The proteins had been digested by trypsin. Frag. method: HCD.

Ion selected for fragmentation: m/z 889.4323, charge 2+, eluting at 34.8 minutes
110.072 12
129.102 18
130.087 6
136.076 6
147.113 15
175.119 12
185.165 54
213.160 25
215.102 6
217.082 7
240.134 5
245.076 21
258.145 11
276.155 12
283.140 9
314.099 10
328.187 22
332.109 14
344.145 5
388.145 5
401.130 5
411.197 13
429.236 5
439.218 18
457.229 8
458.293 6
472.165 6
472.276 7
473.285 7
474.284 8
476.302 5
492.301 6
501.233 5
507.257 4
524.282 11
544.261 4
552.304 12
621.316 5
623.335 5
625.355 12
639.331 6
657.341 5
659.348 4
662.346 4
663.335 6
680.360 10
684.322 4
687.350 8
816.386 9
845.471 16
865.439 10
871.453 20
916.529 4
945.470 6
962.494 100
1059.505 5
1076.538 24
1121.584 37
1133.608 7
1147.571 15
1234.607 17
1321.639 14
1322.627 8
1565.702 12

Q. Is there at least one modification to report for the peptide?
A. Negative.

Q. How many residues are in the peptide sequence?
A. 16 residues in total.

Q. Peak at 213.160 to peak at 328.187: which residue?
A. It works out to 115.027, which fits aspartate (D) (residue mass 115.027).

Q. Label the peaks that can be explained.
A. 147.11 y1, 276.16 y2, 439.22 y3, 552.30 y4, 680.36 y5, 865.44 y7, 962.49 y8, 1076.54 y9, 1147.57 y10, 1234.61 y11, 1321.64 y12, 1565.70 y14, 213.16 b2, 328.19 b3, 457.23 b4, 544.26 b5, 129.10 y1-18, 130.09 y1-17, 258.15 y2-18, 662.35 y5-18, 663.34 y5-17, 945.47 y8-17, 1059.51 y9-17, 684.32 b7-18, 1322.63 b13-17, 185.17 a2, 429.24 a4, 215.10 internal VD, 217.08 internal ES, 245.08 internal DE, 283.14 internal ANP, 314.10 internal DES-18, 332.11 internal DES, 344.15 internal VDE, 411.20 internal PGQQ, 524.28 internal PGQQL, 687.35 internal PGQQLY, 136.08 imm Y

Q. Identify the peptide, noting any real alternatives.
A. LVDESSANPGQQLYEK [near certain]